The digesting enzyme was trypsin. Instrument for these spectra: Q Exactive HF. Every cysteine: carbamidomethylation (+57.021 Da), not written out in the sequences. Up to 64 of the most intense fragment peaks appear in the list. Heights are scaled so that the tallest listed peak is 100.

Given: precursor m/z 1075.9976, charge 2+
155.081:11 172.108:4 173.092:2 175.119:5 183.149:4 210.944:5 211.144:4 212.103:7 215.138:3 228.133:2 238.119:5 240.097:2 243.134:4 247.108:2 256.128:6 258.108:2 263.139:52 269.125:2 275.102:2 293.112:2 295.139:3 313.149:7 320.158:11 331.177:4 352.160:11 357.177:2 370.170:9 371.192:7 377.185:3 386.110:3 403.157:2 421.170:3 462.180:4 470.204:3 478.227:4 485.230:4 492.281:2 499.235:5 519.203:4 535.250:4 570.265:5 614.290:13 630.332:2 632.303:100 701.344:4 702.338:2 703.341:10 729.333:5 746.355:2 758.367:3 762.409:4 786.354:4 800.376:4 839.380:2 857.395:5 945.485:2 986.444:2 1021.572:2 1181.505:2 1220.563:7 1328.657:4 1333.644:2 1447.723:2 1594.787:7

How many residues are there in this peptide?
21 residues in total.

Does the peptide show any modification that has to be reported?
No, nothing to report.

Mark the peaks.
263.14 (y2 +PF), 320.16 (y3 +G), 377.19 (y4 +G), 478.23 (y5 +T), 535.25 (y6 +G), 632.30 (y7 +P), 703.34 (y8 +A), 243.13 (b2 +LE), 371.19 (b3 +Q), 1181.51 (b10), 614.29 (y7-H2O), 215.14 (a2), 155.08 (int(GP)), 183.15 (int(PL-CO)), 211.14 (int(PL)), 212.10 (int(GPG)), 238.12 (int(PGT-H2O)), 240.10 (int(EQ-H2O)), 256.13 (int(PGT)), 258.11 (int(EQ)), 275.10 (int(YE-H2O)), 293.11 (int(YE)), 313.15 (int(PGTG)), 370.17 (int(PGTGG)), 421.17 (int(EQY)), 462.18 (int(PGFC)), 519.20 (int(PGFCG))

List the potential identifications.
LEQYEGPGFCGPLAPGTGGPF, probability 99%

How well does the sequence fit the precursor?
Theory gives m/z 1075.9962; the error is then +1.3 ppm.

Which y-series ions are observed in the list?
y2, y3, y4, y5, y6, y7 and y8.

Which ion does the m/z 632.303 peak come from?
m/z 632.303 is identified as y7, representing the last 7 residues (PGTGGPF), charge 1+.